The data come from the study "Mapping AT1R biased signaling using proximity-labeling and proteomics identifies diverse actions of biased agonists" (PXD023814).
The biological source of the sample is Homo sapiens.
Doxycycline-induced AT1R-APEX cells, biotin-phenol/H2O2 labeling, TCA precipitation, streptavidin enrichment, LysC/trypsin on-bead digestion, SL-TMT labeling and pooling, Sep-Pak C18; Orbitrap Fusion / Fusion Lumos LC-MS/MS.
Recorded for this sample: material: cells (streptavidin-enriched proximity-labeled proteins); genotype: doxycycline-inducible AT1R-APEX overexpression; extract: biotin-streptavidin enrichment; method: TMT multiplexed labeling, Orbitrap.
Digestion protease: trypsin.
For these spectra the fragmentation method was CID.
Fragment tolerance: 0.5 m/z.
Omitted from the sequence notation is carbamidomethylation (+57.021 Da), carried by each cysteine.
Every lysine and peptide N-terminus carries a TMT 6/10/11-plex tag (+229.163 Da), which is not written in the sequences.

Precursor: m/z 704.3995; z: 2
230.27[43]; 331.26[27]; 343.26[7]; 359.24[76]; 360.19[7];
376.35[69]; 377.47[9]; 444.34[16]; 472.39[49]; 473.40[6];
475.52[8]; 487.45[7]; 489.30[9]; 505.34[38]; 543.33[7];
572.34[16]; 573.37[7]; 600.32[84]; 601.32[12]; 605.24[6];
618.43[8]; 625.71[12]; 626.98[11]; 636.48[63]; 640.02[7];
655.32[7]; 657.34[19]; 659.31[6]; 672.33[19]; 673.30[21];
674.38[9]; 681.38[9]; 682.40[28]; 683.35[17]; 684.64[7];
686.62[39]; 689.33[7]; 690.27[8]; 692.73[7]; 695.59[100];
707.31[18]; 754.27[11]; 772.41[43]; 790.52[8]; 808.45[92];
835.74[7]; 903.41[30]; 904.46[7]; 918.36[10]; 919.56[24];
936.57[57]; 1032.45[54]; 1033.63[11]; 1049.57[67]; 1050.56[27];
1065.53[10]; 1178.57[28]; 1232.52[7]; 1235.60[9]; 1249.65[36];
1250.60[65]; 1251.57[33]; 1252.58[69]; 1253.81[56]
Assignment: ELQTAMEK, probability 99%
Modifications: only the fixed ones
Formula: C55[13C]8H108N12[15N]2O19S
Calculated monoisotopic mass: 1406.7845 Da
Mass error: -0.0 ppm
Bond coverage: 7 of 7
Ions assigned:
695.59 → prec-H2O²⁺
808.45 → y_5
600.32 → b_3
359.24 → b_1
376.35 → y_1
1049.57 → y_7
636.48 → y_3
936.57 → y_6
1032.45 → b_7
472.39 → b_2
772.41 → b_5
505.34 → y_2
903.41 → b_6
331.26 → a_1
1050.56 → y_7 M+1
919.56 → y_6-NH3
707.31 → y_4
572.34 → a_3
444.34 → a_2
601.32 → b_3 M+1
1033.63 → b_7 M+1
377.47 → y_1 M+1
618.43 → y_3-H2O
790.52 → y_5-H2O
690.27 → y_4-NH3
487.45 → y_2-H2O
360.19 → b_1 M+1
904.46 → b_6 M+1
689.33 → y_4-H2O
473.40 → b_2 M+1